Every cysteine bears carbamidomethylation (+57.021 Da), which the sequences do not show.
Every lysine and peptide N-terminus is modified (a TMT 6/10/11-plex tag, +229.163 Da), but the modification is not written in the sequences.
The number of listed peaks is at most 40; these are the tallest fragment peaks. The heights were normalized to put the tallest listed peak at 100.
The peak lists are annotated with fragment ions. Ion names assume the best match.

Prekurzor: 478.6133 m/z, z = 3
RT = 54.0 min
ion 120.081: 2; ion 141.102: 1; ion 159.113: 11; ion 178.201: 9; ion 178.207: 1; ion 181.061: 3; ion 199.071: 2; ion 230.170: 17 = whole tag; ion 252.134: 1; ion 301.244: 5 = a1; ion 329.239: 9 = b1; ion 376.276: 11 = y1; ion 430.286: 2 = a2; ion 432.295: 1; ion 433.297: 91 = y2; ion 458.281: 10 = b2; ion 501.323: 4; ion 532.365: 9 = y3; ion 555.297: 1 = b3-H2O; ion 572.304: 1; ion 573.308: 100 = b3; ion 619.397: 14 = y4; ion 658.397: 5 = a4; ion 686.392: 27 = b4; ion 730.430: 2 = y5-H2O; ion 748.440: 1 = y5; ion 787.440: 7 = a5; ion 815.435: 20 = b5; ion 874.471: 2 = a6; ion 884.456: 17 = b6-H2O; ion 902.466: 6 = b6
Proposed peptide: VEDLESVGK
Reliability: 0.99
Calculated monoisotopic mass: 1432.8179 Da; Mass error: +0.1 ppm; Explained intensity: 90%; Bonds covered: 8 of 8; Protein: Dermcidin (DCD, P81605); Protein positions: 88-96; Cleavage: one end was not made by the enzyme; Order not shown by the fragments: none

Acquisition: Sampled organism(s): Mus musculus. Experimental condition: run type: fraction series; material: liver; genotype: Hlcs floxed; time: 24 h fasted; tmt mix: eGFP-injected control and iCre-injected Hlcs liver knockout; fraction: 14. Proteolysis was carried out with trypsin. Instrument: Orbitrap Fusion Lumos, HCD.